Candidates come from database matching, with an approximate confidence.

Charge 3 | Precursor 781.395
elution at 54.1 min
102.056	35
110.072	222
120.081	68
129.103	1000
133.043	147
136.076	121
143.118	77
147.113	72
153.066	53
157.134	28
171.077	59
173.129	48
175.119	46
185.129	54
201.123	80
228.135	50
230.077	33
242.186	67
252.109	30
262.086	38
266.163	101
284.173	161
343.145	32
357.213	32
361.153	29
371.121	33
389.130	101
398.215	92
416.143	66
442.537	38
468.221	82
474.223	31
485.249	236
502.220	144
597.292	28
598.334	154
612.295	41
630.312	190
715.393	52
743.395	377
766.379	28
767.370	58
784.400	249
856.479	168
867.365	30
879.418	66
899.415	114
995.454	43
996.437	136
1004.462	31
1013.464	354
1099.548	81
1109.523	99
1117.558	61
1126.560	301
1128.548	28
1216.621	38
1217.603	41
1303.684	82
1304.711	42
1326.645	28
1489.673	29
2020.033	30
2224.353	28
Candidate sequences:
1) IKDGTDIIC[Carbamidomethyl]TVINDGEISNHK (confidence 99%)
PTMs: carbamidomethylation on C9
Formula: C98H164N28O36S
Theoretical neutral mass: 2341.1584 Da
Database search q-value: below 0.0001
Residues the ladder does not order: I1-K2, G4-D6, C9-T10, G15-E16
Peak identities:
102.056	35 <Imm-E>
110.072	222 <Imm-H>
120.081	68 <?>
129.103	1000 <y1-H2O>
133.043	147 <Imm-C(cam)>
136.076	121 <?>
143.118	77 <?>
147.113	72 <y1>
153.066	53 <?>
157.134	28 <?>
171.077	59 <?>
173.129	48 <internal TV-CO>
175.119	46 <?>
185.129	54 <?>
201.123	80 <internal TV>
228.135	50 <internal IN>
230.077	33 <internal ND>
242.186	67 <b2>
252.109	30 <internal NH>
262.086	38 <internal C[Carbamidomethyl]T>
266.163	101 <y2-H2O>
284.173	161 <y2>
343.145	32 <internal C[Carbamidomethyl]TV-H2O>
357.213	32 <b3>
361.153	29 <internal C[Carbamidomethyl]TV>
371.121	33 <?>
389.130	101 <internal DGTD>
398.215	92 <y3>
416.143	66 <internal NDGE>
442.537	38 <?>
468.221	82 <y4-NH3>
474.223	31 <?>
485.249	236 <y4>
502.220	144 <?>
597.292	28 <?>
598.334	154 <y5>
612.295	41 <b6-H2O>
630.312	190 <b6>
715.393	52 <?>
743.395	377 <b7>
766.379	28 <y7-H2O>
767.370	58 <y7-NH3>
784.400	249 <y7>
856.479	168 <b8>
867.365	30 <?>
879.418	66 <?>
899.415	114 <y8>
995.454	43 <y9-H2O>
996.437	136 <y9-NH3>
1004.462	31 <?>
1013.464	354 <y9>
1099.548	81 <b10-H2O>
1109.523	99 <y10-NH3>
1117.558	61 <b10>
1126.560	301 <y10>
1128.548	28 <?>
1216.621	38 <b11>
1217.603	41 <?>
1303.684	82 <?>
1304.711	42 <?>
1326.645	28 <?>
1489.673	29 <?>
2020.033	30 <?>
2224.353	28 <?>

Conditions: Sample details: material: cell pellet. Digestion was done with trypsin. The spectra were recorded on Q Exactive.